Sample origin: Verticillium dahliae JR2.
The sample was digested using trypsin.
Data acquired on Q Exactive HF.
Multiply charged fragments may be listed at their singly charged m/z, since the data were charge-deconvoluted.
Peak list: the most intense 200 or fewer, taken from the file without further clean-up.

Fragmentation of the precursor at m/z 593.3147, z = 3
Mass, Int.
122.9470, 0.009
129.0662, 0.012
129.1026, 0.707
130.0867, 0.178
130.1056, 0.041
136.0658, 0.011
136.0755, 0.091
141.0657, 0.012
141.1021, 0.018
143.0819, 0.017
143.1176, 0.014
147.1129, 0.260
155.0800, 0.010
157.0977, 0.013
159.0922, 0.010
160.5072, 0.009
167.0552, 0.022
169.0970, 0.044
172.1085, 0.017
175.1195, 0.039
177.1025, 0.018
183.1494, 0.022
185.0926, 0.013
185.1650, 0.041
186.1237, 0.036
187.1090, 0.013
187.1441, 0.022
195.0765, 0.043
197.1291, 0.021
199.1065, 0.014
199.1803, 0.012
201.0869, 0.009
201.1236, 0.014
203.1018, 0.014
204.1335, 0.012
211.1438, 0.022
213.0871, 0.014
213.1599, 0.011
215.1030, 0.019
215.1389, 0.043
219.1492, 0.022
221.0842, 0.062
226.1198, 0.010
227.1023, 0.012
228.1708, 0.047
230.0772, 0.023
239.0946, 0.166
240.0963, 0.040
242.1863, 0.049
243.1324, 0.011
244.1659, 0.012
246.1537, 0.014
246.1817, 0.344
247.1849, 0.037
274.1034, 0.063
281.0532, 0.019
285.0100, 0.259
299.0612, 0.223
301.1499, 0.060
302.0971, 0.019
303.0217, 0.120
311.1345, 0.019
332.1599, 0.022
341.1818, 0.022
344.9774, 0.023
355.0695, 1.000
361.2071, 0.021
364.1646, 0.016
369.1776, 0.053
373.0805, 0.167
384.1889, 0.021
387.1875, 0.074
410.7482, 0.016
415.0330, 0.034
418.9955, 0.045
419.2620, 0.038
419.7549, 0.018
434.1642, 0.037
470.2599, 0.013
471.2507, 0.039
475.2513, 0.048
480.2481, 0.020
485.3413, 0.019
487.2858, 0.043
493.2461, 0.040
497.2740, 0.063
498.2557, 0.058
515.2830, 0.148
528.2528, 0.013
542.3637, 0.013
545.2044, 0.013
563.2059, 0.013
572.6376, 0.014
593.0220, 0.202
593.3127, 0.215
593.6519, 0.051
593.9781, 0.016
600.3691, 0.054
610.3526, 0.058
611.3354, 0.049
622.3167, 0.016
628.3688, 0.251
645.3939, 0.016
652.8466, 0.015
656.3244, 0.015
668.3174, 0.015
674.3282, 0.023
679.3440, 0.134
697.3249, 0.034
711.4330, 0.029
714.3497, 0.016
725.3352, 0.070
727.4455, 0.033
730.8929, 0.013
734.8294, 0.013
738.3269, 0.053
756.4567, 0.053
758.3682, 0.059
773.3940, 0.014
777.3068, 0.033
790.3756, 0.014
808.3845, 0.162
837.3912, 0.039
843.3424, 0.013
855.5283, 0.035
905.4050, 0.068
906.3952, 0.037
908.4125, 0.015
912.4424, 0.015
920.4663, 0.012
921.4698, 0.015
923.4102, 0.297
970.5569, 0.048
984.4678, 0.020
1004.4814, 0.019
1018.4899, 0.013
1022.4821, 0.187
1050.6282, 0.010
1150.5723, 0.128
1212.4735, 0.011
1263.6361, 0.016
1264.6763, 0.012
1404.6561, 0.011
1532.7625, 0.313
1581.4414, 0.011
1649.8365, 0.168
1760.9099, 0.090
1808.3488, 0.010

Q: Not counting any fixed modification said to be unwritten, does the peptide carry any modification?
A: Nope.

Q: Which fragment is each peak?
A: {"147.1129": "y1 +K", "246.1817": "y2 +V", "361.2071": "y3 +D", "475.2513": "y4 +N", "622.3167": "y5 +F", "679.3440": "y6 +G", "808.3845": "y7 +E", "923.4102": "y8 +D", "1022.4821": "y9 +V", "1150.5723": "y10 +K", "1649.8365": "y15", "186.1237": "b2 +KG", "301.1499": "b3 +D", "515.2830": "b5 +TI", "628.3688": "b6 +I", "756.4567": "b7 +K", "855.5283": "b8 +V", "970.5569": "b9 +D", "1532.7625": "b14", "129.1026": "y1-18", "130.0867": "y1-17", "228.1708": "y2-18", "790.3756": "y7-18", "905.4050": "y8-18", "906.3952": "y8-17", "730.8929": "y13-17(2+)", "169.0970": "b2-17", "384.1889": "b4-18", "497.2740": "b5-18", "498.2557": "b5-17", "610.3526": "b6-18", "611.3354": "b6-17", "419.2620": "b8-18(2+)", "419.7549": "b8-17(2+)", "758.3682": "b14-17(2+)", "487.2858": "a5", "600.3691": "a6", "593.3127": "precursor(3+)", "187.1090": "int(VD-28)", "187.1441": "int(TI-28)", "197.1291": "int(TI-18)", "215.1030": "int(VD)", "215.1389": "int(TI)", "230.0772": "int(ND)", "242.1863": "int(IK)", "274.1034": "int(GDT)", "302.0971": "int(DEG)", "387.1875": "int(GDTI)", "434.1642": "int(GFND)", "130.1056": "y1-18 isotope", "247.1849": "y2 isotope", "593.6519": "precursor(3+) isotope"}

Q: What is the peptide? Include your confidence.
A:
1) KGDTIIKVDEGFNDVK: 0.99

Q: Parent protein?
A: acetyl-CoA C-acetyltransferase (BJF96_g120, A0AA44WTE8), residues 242 to 257 (other genes whose proteins hold it: 1).

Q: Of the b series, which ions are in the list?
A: b2, b3, b5, b6, b7, b8, b9 and b14.

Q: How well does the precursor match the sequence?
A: Taking 593.3159 as the calculated m/z, the error equals -2.0 ppm.

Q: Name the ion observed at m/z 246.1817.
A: Peak m/z 246.1817 -> y2: the last 2 residues (VK), charge 1+.